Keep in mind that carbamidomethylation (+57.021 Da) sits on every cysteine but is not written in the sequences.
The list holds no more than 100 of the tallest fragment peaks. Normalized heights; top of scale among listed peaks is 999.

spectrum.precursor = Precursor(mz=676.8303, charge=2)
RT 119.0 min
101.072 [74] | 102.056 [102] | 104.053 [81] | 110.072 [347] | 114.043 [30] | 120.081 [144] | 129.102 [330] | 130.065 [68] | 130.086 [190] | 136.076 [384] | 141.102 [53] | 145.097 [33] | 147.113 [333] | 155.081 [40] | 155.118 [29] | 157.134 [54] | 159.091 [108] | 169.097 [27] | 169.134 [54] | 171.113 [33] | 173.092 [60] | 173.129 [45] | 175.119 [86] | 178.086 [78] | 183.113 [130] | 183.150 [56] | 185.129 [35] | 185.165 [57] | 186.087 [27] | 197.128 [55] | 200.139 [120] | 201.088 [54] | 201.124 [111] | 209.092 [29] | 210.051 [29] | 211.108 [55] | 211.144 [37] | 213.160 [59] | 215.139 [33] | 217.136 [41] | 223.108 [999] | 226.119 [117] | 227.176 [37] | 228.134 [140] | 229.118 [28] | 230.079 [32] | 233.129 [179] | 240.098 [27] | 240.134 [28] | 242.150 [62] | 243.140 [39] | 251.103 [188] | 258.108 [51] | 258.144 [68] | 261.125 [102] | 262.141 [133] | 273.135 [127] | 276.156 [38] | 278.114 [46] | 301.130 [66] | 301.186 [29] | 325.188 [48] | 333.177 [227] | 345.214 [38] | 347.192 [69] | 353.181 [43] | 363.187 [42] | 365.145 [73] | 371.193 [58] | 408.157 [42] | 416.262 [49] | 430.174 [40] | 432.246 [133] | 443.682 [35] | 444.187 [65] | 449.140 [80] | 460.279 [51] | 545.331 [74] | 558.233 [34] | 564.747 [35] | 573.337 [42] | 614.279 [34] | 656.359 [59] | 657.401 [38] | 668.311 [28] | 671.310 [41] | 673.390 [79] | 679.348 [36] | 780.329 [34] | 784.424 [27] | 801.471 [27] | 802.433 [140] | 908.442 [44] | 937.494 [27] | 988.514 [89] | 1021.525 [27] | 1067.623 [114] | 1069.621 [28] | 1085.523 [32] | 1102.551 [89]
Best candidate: SYNWEQLVADK
Assignment confidence: 99%
PTMs: none
Formula: C61H89N15O20
Matched intensity: 49%
Bonds covered: 9 of 10
Precursor neutral mass: 1351.646 Da
Order not shown by the fragments: S1-Y2
Assignments:
- 101.072: imm Q
- 102.056: imm E
- 129.102: y1-H2O
- 130.086: y1-NH3
- 136.076: imm Y
- 147.113: y1
- 159.091: imm W
- 223.108: a2
- 251.103: b2
- 262.141: y2
- 333.177: y3
- 353.181: int EQL-H2O
- 365.145: b3
- 371.193: int EQL
- 430.174: int NWE
- 432.246: y4
- 444.187: int WEQ
- 545.331: y5
- 558.233: int NWEQ
- 656.359: y6-NH3
- 668.311: parent-NH3++
- 673.390: y6
- 784.424: y7-H2O
- 802.433: y7
- 988.514: y8
- 1085.523: y9-NH3
- 1102.551: y9

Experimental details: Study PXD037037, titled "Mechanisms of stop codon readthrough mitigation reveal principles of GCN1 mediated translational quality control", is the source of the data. Organisms in this study: Caenorhabditis elegans and Homo sapiens. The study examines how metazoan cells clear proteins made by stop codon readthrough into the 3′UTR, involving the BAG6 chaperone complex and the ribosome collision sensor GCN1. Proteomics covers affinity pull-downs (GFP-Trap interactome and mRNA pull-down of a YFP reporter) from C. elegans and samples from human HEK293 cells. The proteins were cleaved with trypsin. Acquired on Q Exactive HF with HCD.